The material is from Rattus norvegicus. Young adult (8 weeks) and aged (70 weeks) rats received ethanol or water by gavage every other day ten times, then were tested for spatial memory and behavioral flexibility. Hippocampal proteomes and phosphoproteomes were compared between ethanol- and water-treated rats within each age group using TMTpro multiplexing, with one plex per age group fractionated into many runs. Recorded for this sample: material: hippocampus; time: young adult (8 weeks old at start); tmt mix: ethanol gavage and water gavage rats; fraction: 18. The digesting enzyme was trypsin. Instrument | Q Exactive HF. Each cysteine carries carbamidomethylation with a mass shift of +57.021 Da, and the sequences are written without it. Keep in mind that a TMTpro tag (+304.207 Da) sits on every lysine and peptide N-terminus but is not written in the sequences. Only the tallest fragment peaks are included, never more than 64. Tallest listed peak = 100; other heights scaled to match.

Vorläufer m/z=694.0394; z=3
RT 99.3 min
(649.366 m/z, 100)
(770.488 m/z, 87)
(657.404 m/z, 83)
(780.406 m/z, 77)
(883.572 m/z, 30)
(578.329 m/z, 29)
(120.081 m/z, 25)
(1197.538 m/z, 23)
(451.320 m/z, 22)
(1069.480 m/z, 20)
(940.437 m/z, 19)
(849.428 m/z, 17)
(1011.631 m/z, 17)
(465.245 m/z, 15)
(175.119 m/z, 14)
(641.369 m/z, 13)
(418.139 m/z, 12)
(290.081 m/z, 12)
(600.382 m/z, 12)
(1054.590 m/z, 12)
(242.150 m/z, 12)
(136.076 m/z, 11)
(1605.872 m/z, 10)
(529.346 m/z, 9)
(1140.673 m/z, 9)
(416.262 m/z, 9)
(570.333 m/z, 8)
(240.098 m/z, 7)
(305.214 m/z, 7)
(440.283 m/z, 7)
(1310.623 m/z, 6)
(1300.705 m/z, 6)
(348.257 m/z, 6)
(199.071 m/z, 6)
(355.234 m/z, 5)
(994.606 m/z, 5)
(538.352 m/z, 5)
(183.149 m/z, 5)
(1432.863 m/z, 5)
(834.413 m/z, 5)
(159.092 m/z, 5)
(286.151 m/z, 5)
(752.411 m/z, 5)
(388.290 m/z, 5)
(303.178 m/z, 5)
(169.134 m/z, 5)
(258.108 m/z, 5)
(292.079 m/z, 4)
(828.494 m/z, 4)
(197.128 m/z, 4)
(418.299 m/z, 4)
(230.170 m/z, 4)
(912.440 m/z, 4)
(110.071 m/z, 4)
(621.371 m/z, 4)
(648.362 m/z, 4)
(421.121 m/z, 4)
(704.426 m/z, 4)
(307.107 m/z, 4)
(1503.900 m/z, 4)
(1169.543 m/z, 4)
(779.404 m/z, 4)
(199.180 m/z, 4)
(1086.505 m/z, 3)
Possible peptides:
1. CLAMCEQILGALLQR	almost certain, 99%
Formula: C82[13C]7H155N23[15N]2O25S3; Theoretical neutral mass: 2079.0964 Da; Mass error: +0.0 ppm; Backbone bonds with an ion: 14 of 14; Source protein: N-acylglucosamine 2-epimerase (Renbp, P51607); Residues: 386-400; Organism: Rattus norvegicus; Stretches of unproven order: none
Peak assignments: b3 (649.37), y7 (770.49), y6 (657.40), b4 (780.41), y8 (883.57), b2 (578.33), b7 (1197.54), b6 (1069.48), b5 (940.44), y9 (1011.63), b1 (465.25), y1 (175.12), internal CEQ (418.14), internal CE (290.08), y5 (600.38), internal QI (242.15), y4 (529.35), y10 (1140.67), y3 (416.26), internal EQ-H2O (240.10), tag ion (305.21), b8 (1310.62), y11 (1300.71), internal QIL (355.23), y9-NH3 (994.61), y2-NH3 (286.15), a4 (752.41), y2 (303.18), internal EQ (258.11), internal MC (292.08), a5 (912.44), a3 (621.37), internal MCE (421.12), a7 (1169.54)